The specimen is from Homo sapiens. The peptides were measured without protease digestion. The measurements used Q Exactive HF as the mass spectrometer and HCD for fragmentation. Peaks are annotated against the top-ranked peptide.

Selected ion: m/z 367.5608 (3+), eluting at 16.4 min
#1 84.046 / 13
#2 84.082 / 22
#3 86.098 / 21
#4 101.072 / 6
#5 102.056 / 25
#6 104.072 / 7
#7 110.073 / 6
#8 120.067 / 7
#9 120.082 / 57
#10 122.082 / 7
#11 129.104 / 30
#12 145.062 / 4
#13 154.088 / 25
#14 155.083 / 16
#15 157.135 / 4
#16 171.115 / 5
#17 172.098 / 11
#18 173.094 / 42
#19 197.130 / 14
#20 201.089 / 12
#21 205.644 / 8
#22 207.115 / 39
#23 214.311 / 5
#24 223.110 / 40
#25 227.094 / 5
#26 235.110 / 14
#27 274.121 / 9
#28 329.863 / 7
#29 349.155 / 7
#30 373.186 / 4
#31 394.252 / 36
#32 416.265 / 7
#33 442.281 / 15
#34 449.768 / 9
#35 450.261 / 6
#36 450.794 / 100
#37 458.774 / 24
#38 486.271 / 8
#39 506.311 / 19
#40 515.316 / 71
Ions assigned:
mz,ion
84.046,imm E-H2O
84.082,imm K-NH3
86.098,imm L/I
101.072,imm Q
102.056,imm E
173.094,a2
201.089,b2
416.265,y3
442.281,y7-NH3++
450.794,y7++
486.271,internal ETRV
506.311,y8-H2O++
515.316,y8++
What it could be:
- AETRVKQRL (prob. 90%)
Chemical formula: C46H85N17O14
Precursor error: +13.0 ppm
Precursor neutral mass: 1099.661 Da
Order not shown by the fragments: T3-K6, Q7-L9